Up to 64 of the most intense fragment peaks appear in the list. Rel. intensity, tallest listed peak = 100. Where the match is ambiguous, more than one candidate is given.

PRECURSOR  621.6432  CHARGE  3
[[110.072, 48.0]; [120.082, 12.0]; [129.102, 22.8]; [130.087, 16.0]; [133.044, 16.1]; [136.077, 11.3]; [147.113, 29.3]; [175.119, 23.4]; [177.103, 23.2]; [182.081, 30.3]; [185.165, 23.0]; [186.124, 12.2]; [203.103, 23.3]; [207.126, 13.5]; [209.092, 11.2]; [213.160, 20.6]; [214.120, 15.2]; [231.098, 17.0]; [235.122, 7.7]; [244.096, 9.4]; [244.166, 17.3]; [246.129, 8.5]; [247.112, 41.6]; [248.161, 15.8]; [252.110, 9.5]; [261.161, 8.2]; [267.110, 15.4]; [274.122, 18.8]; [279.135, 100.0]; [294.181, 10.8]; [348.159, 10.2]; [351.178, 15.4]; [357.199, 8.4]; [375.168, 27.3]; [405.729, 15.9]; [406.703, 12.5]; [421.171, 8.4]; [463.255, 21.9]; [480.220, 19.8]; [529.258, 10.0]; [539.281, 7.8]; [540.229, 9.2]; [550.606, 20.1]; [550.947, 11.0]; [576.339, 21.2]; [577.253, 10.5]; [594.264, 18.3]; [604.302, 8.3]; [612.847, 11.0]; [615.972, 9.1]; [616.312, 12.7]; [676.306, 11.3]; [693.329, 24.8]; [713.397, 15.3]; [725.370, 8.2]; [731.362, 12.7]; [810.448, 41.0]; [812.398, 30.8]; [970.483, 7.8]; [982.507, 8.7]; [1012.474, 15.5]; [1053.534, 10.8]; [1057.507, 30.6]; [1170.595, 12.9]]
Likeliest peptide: VNHENVISC[+57.0215]PHLGASTK
ID confidence: secure, 99%
Alternatives: none found
Molecular formula: C78H127N25O26S; Calculated monoisotopic mass: 1861.9105 Da; Error: -1.5 ppm; Bond coverage: 13 of 16; Protein: D-3-phosphoglycerate dehydrogenase (PHGDH, Q5EAD2); Protein positions: 273-289; Organism: Bos taurus; Neutral mass: 1861.908 Da
Annotated peaks: [(147.113, "y1"), (248.161, "y2"), (463.255, "y5"), (576.339, "y6"), (713.397, "y7"), (357.199, "y7^2"), (810.448, "y8"), (405.729, "y8^2"), (970.483, "y9"), (1057.507, "y10"), (529.258, "y10^2"), (1170.595, "y11"), (550.606, "y15^3"), (214.120, "b2"), (351.178, "b3"), (480.220, "b4"), (594.264, "b5"), (693.329, "b6"), (129.102, "y1-H2O"), (130.087, "y1-NH3"), (676.306, "b6-NH3"), (186.124, "a2"), (615.972, "prec-NH3^3"), (110.072, "H immonium"), (133.044, "C(cam) immonium")]

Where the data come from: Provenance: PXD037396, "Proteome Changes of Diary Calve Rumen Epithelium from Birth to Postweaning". The sample originates from Bos taurus. Conditions of this sample: strain: Holstein; material: rumen epithelium. enzyme=trypsin. Instrument: Q Exactive HF (fragmentation by HCD).